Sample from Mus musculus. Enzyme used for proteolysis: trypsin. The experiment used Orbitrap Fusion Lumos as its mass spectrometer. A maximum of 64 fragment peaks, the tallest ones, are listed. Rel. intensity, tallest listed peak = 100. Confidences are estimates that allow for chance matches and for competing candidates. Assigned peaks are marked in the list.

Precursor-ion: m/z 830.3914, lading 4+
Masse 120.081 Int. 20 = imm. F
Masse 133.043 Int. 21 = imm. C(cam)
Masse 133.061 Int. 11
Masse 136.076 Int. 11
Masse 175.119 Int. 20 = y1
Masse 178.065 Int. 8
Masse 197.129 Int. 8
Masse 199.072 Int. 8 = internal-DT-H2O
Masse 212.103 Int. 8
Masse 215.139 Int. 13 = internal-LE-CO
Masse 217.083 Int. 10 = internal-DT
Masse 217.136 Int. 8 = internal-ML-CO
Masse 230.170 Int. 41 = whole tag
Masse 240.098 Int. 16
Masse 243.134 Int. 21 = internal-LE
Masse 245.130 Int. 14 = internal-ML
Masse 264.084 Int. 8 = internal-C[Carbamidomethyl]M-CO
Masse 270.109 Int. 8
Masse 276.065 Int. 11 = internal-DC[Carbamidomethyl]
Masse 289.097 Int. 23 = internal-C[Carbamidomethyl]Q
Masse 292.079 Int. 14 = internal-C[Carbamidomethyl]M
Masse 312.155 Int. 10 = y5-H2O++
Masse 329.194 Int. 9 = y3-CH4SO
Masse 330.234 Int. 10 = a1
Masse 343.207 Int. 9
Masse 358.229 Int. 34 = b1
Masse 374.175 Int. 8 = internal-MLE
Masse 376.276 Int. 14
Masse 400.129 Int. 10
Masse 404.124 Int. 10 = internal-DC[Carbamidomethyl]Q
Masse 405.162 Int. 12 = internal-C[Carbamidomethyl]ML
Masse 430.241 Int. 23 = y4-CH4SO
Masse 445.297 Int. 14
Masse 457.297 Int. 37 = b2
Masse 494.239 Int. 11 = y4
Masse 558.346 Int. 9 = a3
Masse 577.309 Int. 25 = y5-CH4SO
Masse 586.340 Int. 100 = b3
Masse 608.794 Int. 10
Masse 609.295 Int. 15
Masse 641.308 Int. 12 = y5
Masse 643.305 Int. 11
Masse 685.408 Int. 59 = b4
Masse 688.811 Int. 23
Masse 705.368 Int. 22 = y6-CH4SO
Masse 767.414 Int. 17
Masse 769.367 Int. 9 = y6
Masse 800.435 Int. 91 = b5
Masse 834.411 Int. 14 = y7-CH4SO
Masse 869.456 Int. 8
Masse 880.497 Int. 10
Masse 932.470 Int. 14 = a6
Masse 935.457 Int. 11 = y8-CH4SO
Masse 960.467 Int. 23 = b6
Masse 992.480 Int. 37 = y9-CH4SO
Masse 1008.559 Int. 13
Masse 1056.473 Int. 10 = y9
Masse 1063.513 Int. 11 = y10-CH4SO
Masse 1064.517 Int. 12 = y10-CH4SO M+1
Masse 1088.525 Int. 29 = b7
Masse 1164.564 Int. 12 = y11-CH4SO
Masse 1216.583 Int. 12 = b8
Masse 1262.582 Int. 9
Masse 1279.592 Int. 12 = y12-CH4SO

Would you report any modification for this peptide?
The answer is yes: a TMT 6/10/11-plex tag on the N-terminus, carbamidomethylation on C6, carbamidomethylation on C9 and oxidation on M25.

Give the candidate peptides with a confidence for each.
- [TMT6plex]-QVEVDC[Carbamidomethyl]QQC[Carbamidomethyl]MLEILDTAGTEQFTAM[Oxidation]R (confidence 0.99)

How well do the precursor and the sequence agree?
Theoretical m/z = 830.3883, thus error = +3.8 ppm.